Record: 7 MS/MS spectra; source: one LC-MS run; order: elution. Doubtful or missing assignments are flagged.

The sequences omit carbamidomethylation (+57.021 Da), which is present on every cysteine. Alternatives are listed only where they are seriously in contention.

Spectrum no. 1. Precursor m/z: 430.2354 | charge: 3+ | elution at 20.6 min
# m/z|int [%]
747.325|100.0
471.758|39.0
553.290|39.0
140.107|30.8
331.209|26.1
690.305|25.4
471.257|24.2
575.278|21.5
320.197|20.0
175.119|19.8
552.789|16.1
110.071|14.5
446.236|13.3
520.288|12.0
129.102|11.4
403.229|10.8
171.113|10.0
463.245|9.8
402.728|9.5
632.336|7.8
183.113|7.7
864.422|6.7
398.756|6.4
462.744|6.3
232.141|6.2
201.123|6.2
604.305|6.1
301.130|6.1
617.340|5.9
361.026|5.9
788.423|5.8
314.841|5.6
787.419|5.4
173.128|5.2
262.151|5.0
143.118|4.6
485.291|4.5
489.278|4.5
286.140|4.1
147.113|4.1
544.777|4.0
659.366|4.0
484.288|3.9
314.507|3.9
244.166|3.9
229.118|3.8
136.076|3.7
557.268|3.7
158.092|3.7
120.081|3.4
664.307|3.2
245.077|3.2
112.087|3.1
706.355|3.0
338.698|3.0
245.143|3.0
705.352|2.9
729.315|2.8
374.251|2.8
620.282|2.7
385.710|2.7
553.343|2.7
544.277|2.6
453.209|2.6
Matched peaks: [(175.119, "y1"), (520.288, "y4"), (338.698, "y5^2"), (402.728, "y6^2"), (471.257, "y7^2"), (314.507, "y7^3"), (552.789, "y8^2"), (158.092, "y1-17"), (659.366, "y5-17"), (787.419, "y6-17"), (462.744, "y7-17^2"), (544.277, "y8-17^2"), (320.197, "a2"), (110.071, "imm(H)"), (112.087, "imm(R-17)"), (120.081, "imm(F)"), (136.076, "imm(Y)")]
Leading candidate: K[+56.0262]YHQRPTFR - probable, 90%
Theoretical neutral mass: 1287.6836 Da; Residues whose order the peaks leave open: P6-F8

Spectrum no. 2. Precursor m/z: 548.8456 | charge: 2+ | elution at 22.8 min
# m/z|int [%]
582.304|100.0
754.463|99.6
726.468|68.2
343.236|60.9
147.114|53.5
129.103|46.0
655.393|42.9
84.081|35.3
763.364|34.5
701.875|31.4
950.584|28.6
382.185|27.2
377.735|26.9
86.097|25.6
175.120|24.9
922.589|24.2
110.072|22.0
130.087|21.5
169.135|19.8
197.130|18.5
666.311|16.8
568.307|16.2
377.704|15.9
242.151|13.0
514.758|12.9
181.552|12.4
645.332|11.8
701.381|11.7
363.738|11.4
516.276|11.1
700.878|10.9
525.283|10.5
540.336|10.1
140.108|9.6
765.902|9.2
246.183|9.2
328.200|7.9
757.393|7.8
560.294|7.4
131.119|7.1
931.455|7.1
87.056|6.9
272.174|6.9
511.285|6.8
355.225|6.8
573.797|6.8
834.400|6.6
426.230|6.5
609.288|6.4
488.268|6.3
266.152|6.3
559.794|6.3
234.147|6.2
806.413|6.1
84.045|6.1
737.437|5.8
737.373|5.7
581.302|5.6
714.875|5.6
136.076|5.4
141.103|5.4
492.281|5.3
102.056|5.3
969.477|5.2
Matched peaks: [(147.114, "y1"), (246.183, "y2"), (343.236, "y3"), (655.393, "b5"), (328.200, "b5^2"), (754.463, "b6"), (377.735, "b6^2"), (950.584, "b8"), (129.103, "y1-18"), (130.087, "y1-17"), (737.437, "b6-17"), (726.468, "a6"), (922.589, "a8"), (540.336, "parent-17^2"), (84.081, "imm(K-17)"), (87.056, "imm(N)")]
Leading candidate: RVK[+56.0262]TNVPVK - favoured, 80%

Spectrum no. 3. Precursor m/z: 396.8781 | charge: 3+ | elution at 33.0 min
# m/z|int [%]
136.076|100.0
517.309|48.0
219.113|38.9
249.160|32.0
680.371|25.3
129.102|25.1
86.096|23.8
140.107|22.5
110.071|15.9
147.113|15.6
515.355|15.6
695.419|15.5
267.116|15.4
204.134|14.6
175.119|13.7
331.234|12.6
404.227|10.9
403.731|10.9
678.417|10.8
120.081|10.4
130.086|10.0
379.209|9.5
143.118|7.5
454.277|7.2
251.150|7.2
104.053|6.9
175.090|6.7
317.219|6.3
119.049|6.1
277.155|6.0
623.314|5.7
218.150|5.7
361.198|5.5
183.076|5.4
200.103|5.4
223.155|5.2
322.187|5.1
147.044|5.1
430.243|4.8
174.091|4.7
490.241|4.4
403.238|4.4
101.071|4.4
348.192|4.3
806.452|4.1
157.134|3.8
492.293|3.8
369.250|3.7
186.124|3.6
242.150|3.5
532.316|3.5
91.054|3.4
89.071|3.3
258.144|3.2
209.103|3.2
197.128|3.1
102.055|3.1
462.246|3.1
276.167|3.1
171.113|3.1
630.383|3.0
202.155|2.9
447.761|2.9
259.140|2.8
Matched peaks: [(147.113, "y1"), (204.134, "y2"), (317.219, "y3"), (454.277, "y4"), (695.419, "y6"), (447.761, "y8^2"), (129.102, "y1-18"), (130.086, "y1-17"), (186.124, "y2-18"), (806.452, "y7-17"), (403.731, "y7-17^2"), (267.116, "a2"), (379.209, "int. GK[+56.0262]H"), (492.293, "int. GK[+56.0262]HI"), (86.096, "imm(L/I)"), (101.071, "imm(Q)"), (104.053, "imm(M)"), (110.071, "imm(H)"), (136.076, "imm(Y)")]
Leading candidate: YMAQGK[+56.0262]HIGK - probable, 90%
Theoretical neutral mass: 1187.6121 Da; Residues whose order the peaks leave open: Y1-M2, A3-Q4, G5-K6

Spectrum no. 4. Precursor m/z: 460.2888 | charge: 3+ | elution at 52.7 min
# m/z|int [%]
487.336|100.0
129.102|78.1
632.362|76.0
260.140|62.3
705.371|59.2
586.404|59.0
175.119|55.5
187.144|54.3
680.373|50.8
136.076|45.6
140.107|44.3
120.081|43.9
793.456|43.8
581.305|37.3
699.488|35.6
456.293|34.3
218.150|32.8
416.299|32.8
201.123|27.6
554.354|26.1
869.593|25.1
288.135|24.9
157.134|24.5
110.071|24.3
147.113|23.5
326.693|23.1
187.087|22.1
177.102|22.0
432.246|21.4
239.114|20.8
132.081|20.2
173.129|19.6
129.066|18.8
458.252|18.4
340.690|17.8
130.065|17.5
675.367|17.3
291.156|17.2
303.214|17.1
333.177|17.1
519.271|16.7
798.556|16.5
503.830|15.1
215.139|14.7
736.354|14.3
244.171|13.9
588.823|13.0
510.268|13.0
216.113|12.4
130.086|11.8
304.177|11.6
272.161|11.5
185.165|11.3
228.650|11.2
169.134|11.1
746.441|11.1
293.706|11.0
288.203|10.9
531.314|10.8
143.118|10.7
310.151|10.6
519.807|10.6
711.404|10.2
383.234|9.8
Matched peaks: [(175.119, "y1"), (303.214, "y2"), (416.299, "y3"), (487.336, "y4"), (244.171, "y4^2"), (586.404, "y5"), (293.706, "y5^2"), (699.488, "y6"), (798.556, "y7"), (869.593, "y8"), (503.830, "y9^2"), (554.354, "y10^2"), (272.161, "b2"), (510.268, "b4"), (581.305, "b5"), (291.156, "b5^2"), (680.373, "b6"), (340.690, "b6^2"), (793.456, "b7"), (310.151, "int. THA"), (110.071, "imm(H)")]
Leading candidate: SK[+56.0262]THAVLVALKR - probable, 85%
Theoretical neutral mass: 1377.8456 Da; Residues whose order the peaks leave open: S1-K2

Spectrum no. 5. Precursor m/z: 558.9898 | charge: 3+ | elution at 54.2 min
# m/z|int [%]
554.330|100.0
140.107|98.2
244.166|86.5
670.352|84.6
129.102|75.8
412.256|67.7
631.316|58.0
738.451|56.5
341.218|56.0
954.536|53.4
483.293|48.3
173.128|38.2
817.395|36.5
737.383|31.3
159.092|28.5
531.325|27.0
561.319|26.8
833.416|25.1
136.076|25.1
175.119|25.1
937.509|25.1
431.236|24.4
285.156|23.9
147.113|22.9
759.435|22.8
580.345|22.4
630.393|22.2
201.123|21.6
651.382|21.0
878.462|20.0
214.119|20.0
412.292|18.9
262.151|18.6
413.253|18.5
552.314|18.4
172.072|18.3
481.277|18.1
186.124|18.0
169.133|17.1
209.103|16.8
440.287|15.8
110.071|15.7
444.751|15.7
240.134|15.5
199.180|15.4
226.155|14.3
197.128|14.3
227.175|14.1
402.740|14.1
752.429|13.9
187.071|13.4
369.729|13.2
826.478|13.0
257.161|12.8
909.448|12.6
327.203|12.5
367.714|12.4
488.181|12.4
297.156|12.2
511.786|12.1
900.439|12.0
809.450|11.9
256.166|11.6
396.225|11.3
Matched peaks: [(147.113, "y1"), (244.166, "y2"), (412.256, "y4"), (483.293, "y5"), (554.330, "y6"), (738.451, "y7"), (369.729, "y7^2"), (197.128, "b2"), (396.225, "b4"), (580.345, "b5"), (651.382, "b6"), (752.429, "b7"), (809.450, "b8"), (937.509, "b9"), (561.319, "b10^2"), (129.102, "y1-18"), (226.155, "y2-18"), (367.714, "b7-18^2"), (552.314, "b10-18^2"), (169.133, "a2"), (240.134, "int. AAP"), (297.156, "int. PAQ"), (327.203, "int. K[+56.0262]AA"), (481.277, "int. PAQK[+56.0262]")]
Leading candidate: VPAQK[+56.0262]ATGQK[+56.0262]AAPAPK - probable, 85%
Theoretical neutral mass: 1673.9465 Da; Residues whose order the peaks leave open: V1-P2, A3-Q4, P13-A14

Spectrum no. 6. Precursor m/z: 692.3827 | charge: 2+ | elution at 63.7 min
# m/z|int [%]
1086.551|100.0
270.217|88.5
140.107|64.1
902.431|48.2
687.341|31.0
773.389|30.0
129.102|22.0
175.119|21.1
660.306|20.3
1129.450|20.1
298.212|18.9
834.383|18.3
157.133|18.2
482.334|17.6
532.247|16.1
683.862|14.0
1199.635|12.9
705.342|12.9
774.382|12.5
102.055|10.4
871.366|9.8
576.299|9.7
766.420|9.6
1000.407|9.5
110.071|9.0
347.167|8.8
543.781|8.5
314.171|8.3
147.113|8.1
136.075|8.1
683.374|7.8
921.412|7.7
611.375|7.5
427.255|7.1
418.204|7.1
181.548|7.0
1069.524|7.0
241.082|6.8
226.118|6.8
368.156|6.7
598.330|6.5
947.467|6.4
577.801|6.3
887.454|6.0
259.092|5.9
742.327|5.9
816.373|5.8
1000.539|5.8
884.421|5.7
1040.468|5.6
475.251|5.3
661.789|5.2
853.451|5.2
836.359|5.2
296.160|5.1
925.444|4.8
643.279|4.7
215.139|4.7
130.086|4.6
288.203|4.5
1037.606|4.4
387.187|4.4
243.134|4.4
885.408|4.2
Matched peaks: [(175.119, "y1"), (347.167, "y3"), (418.204, "y4"), (532.247, "y5"), (660.306, "y6"), (773.389, "y7"), (902.431, "y8"), (1086.551, "y9"), (543.781, "y9^2"), (1199.635, "y10"), (298.212, "b2"), (482.334, "b3"), (611.375, "b4"), (1037.606, "b8"), (643.279, "y6-17"), (884.421, "y8-18"), (885.408, "y8-17"), (1069.524, "y9-17"), (157.133, "a1"), (270.217, "a2"), (683.374, "parent-18^2"), (215.139, "int. EL-28"), (243.134, "int. EL"), (296.160, "int. K[+56.0262]E-18"), (314.171, "int. K[+56.0262]E"), (427.255, "int. IK[+56.0262]E"), (102.055, "imm(E)")]
Leading candidate: K[+56.0262]IK[+56.0262]ELQNAGDR - probable, 85%
Theoretical neutral mass: 1382.7518 Da; Residues whose order the peaks leave open: G9-D10

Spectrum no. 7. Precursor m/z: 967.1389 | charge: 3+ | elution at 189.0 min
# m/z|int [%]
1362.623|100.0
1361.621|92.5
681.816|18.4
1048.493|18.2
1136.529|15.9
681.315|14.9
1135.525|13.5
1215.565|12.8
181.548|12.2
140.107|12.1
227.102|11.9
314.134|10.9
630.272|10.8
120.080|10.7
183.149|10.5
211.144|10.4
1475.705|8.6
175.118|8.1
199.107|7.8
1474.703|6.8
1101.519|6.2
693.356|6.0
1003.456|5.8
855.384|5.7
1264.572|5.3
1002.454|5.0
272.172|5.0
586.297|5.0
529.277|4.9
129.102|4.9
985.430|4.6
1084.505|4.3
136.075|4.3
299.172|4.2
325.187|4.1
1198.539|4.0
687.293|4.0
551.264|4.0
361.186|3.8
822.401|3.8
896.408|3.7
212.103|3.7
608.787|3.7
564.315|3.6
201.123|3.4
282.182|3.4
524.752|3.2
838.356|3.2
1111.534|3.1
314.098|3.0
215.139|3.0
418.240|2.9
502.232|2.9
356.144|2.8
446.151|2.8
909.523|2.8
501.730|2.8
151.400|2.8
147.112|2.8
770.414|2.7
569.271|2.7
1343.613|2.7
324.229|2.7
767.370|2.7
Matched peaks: [(175.118, "y1"), (564.315, "y4"), (693.356, "y5"), (822.401, "y6"), (1048.493, "y8"), (524.752, "y8^2"), (1135.525, "y9"), (1264.572, "y10"), (1361.621, "y11"), (681.315, "y11^2"), (1474.703, "y12"), (446.151, "b4"), (630.272, "b5"), (687.293, "b6"), (855.384, "b8"), (1002.454, "b9"), (501.730, "b9^2"), (1101.519, "b10"), (551.264, "b10^2"), (1215.565, "b11"), (418.240, "y3-17"), (1343.613, "y11-18"), (314.098, "b3-18"), (838.356, "b8-17"), (985.430, "b9-17"), (1198.539, "b11-17"), (183.149, "int. PL-28"), (199.107, "int. PE-28"), (211.144, "int. PL"), (212.103, "int. NP"), (227.102, "int. PE"), (299.172, "int. NK[+56.0262]"), (314.134, "int. PES"), (324.229, "int. PLI"), (325.187, "int. NPL"), (356.144, "int. PEE"), (361.186, "int. FVN"), (529.277, "int. PAFVN"), (120.080, "imm(F)"), (502.232, "b9^2 iso1"), (681.816, "y11^2 iso1"), (1003.456, "b9 iso1"), (1136.529, "y9 iso1"), (1362.623, "y11 iso1"), (1475.705, "y12 iso1")]
Leading candidate: DSENK[+56.0262]GPAFVNPLIPESPEEEELFR - probable, 90%
Theoretical neutral mass: 2898.3923 Da; Residues whose order the peaks leave open: D1-N4, P7-A8, P12-L13, P18-E19, E22-F24

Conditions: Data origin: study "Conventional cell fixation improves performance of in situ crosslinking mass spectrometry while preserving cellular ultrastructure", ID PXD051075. Species listed for the study: Escherichia coli and Homo sapiens. The study tests whether pre-fixing cells with 4% formaldehyde, optionally followed by Triton X-100 permeabilization, preserves cell structure and improves in situ protein labeling and crosslinking for crosslinking mass spectrometry. These runs are monovalent NHS-ester labeling experiments in A549 lung carcinoma cells, comparing live cells with formaldehyde-fixed and fixed plus permeabilized cells, to measure the percent of the proteome labeled. Experimental condition: strain: A549; material: cells; treatment: no fixation; dose: 1 mM labeling reagent; time: 30 min labeling; medium: Ham's F-12K with 10% FBS. The digest was prepared with trypsin. Acquisition details: instrument Orbitrap Eclipse, fragmentation HCD.